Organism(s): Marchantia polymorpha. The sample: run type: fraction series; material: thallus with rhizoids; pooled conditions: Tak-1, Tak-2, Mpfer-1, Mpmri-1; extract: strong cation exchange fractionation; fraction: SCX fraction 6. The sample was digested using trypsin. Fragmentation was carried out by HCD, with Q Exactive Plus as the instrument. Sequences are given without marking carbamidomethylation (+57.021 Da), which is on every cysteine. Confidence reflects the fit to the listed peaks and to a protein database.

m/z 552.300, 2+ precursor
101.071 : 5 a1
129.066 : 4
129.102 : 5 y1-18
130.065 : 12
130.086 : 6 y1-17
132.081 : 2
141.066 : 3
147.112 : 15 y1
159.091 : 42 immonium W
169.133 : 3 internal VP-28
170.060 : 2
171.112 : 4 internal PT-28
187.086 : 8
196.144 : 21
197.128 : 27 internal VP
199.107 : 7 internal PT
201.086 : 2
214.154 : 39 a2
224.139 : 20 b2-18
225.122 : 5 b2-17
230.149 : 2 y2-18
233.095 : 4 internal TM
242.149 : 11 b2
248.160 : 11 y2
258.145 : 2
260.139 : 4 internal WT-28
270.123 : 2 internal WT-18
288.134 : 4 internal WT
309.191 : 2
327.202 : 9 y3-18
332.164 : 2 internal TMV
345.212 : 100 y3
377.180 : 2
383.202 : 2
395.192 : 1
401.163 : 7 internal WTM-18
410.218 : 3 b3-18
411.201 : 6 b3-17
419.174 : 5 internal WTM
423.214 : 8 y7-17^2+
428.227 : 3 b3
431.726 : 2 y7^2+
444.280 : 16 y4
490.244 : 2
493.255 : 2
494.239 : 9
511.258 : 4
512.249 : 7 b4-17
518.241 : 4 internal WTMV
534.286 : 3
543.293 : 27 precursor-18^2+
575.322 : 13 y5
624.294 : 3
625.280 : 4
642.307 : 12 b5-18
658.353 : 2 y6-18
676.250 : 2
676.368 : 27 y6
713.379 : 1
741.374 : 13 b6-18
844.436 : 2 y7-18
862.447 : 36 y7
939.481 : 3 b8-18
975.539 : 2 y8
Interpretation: QLWTMVPTK
Certainty: 99%
Other contenders: none
Mods: none; Elemental formula: C51H82N12O13S; Calculated mass: 1102.5845 Da; Observed mass: 1102.585 Da; Order not fixed by the main ion series: none